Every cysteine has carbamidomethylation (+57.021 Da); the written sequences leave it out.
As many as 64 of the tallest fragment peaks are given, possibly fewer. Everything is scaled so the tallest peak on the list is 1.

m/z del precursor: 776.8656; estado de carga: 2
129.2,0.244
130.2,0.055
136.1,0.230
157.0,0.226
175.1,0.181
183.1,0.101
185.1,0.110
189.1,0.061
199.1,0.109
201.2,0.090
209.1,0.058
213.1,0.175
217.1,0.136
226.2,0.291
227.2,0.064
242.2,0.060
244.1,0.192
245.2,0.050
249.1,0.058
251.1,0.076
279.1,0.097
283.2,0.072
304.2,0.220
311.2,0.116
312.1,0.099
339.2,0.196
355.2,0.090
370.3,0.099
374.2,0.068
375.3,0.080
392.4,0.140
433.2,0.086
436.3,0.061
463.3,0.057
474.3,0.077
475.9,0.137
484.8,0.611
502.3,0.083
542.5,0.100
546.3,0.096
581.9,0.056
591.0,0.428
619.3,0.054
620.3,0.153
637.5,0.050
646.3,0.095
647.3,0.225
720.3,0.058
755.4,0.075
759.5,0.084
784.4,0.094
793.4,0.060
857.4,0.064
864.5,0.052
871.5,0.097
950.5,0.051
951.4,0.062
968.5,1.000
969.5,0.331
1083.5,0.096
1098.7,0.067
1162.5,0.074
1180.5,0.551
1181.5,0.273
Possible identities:
1. [Carbamyl]-LSEPDPSHTLEER, high, 85%
Mods: carbamylation on the N-terminus
Calculated mass: 1551.7165 Da
Precursor error: +0.1 ppm
Intensity explained: 62%
Protein: SPARC-related modular calcium-binding protein 2 (SMOC2, Q9H3U7)
Position in protein: 338-350
Organism: Homo sapiens
Observed mass: 1551.717 Da
Order not fixed by the main ion series: none
Explained peaks:
129.2,0.244 (a1)
130.2,0.055 (n/a)
136.1,0.230 (n/a)
157.0,0.226 (b1)
175.1,0.181 (y1)
183.1,0.101 (n/a)
185.1,0.110 (n/a)
189.1,0.061 (n/a)
199.1,0.109 (n/a)
201.2,0.090 (n/a)
209.1,0.058 (n/a)
213.1,0.175 (n/a)
217.1,0.136 (n/a)
226.2,0.291 (b2-H2O)
227.2,0.064 (n/a)
242.2,0.060 (n/a)
244.1,0.192 (b2)
245.2,0.050 (n/a)
249.1,0.058 (n/a)
251.1,0.076 (n/a)
279.1,0.097 (n/a)
283.2,0.072 (n/a)
304.2,0.220 (y2)
311.2,0.116 (n/a)
312.1,0.099 (n/a)
339.2,0.196 (n/a)
355.2,0.090 (b3-H2O)
370.3,0.099 (n/a)
374.2,0.068 (n/a)
375.3,0.080 (n/a)
392.4,0.140 (n/a)
433.2,0.086 (y3)
436.3,0.061 (y7 2+)
463.3,0.057 (n/a)
474.3,0.077 (n/a)
475.9,0.137 (n/a)
484.8,0.611 (y8 2+)
502.3,0.083 (n/a)
542.5,0.100 (y9 2+)
546.3,0.096 (y4)
581.9,0.056 (n/a)
591.0,0.428 (y10 2+)
619.3,0.054 (n/a)
620.3,0.153 (n/a)
637.5,0.050 (n/a)
646.3,0.095 (y11-H2O 2+)
647.3,0.225 (y5)
720.3,0.058 (n/a)
755.4,0.075 (n/a)
759.5,0.084 (n/a)
784.4,0.094 (y6)
793.4,0.060 (n/a)
857.4,0.064 (n/a)
864.5,0.052 (n/a)
871.5,0.097 (y7)
950.5,0.051 (y8-H2O)
951.4,0.062 (y8-NH3)
968.5,1.000 (y8)
969.5,0.331 (y8 iso1)
1083.5,0.096 (y9)
1098.7,0.067 (n/a)
1162.5,0.074 (y10-H2O)
1180.5,0.551 (y10)
1181.5,0.273 (y10 iso1)

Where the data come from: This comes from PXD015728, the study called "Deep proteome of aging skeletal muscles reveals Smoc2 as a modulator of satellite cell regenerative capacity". Origin (species): Homo sapiens. HEK293 GFP-trap pull-downs digested with Lys-C and trypsin, label-free; nano-LC-MS/MS on an Orbitrap Fusion Lumos with HCD fragmentation and ion-trap MS2 detection. The digesting enzyme was trypsin. The data come from Orbitrap Fusion Lumos. Fragment masses are of low resolution, good to about 0.5 m/z.